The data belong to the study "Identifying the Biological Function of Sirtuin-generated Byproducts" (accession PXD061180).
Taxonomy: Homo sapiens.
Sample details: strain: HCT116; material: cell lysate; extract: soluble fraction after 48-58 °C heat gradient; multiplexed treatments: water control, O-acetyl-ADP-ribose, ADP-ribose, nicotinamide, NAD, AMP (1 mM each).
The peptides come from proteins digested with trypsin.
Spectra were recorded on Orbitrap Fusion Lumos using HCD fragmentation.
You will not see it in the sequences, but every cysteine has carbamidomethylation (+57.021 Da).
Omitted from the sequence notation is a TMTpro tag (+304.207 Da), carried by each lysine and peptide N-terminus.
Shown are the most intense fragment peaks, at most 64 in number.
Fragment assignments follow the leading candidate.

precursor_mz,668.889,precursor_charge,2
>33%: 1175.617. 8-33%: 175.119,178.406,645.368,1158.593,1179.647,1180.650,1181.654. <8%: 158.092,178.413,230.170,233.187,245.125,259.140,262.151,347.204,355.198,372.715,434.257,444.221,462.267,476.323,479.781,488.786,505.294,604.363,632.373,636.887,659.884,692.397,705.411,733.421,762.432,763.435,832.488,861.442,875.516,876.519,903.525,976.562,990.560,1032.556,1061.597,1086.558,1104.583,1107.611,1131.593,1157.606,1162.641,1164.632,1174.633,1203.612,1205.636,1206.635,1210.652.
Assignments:
y1 +R: 175.119
y2 +S: 262.151
y4 +TV: 462.267
y6 +GI: 632.373
y7 +T: 733.421
y8 +V: 832.488
y9 +A: 903.525
b1 +E: 434.257
b2 +A: 505.294
b3 +V: 604.363
b4 +T: 705.411
b5 +G: 762.432
b6 +I: 875.516
b7 +T: 976.562
y1-NH3: 158.092
y2-NH3: 245.125
p-H2O^2+: 659.884
Candidates, best first:
#1 EAVTGITVSR, near certain, 99%
Modified residues: only the fixed ones | Chemical formula: C51[13C]7H102N14[15N]2O19 | Monoisotopic mass: 1335.7683 Da | Explained intensity: 15% | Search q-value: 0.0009 | Source protein: Protein FAN (NSMAF, Q92636) | Protein positions: 631-640 | Organism: Homo sapiens | Measured neutral mass: 1335.763 Da | Order taken from the database: none